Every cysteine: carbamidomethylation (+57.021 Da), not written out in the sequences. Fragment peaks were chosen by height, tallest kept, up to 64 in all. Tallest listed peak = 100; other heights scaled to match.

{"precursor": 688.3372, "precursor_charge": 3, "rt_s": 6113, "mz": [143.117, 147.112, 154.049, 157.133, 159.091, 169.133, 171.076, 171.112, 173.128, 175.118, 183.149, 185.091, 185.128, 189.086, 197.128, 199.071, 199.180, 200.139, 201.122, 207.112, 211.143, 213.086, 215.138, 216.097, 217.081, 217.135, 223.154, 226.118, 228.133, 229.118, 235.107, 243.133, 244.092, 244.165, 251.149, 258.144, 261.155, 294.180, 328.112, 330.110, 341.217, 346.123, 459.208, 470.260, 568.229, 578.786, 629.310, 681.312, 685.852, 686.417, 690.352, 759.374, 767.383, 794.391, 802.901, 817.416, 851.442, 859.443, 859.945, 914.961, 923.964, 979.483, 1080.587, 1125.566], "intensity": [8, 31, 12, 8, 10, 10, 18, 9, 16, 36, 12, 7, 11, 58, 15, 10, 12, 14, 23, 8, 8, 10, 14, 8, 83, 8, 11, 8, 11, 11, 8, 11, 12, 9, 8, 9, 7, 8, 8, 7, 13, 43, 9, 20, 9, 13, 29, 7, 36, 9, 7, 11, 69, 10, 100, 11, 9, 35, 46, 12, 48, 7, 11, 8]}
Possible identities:
  SEELAYITHSLEEETRR (firm, 99%)
Monoisotopic mass: 2061.9967 Da
Precursor error: -3.4 ppm
Backbone bonds with an ion: 9 of 16
Stretches of unproven order: S1-E2, H9-E12, E13-R16
Labelled peaks: y13(2+) 802.901, b2 217.081, y12(2+) 767.383, a2 189.086, y15(2+) 923.964, y14(2+) isotope 859.945, b3 346.123, y1 175.118, y11(2+) 685.852, y14(2+) 859.443, y10(2+) 629.310, int. SL 201.122, int. SL-28 173.128, int. IT-18 197.128, int. IT 215.138, y9(2+) 578.786, y15-18(2+) 914.961, int. LA 185.128, int. EL 243.133, y13-17(2+) 794.391, b2-18 199.071, b4 459.208, int. AY 235.107, int. LA-28 157.133, b3-18 328.112, int. AY-28 207.112, y5 690.352, y16-18(2+) 979.483

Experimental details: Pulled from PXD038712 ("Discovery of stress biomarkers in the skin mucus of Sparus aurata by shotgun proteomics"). The origin of the sample is Sparus aurata. Sample conditions: material: skin mucus; treatment: hypoxia. Proteins were subjected to digestion with trypsin. Spectra from Q Exactive.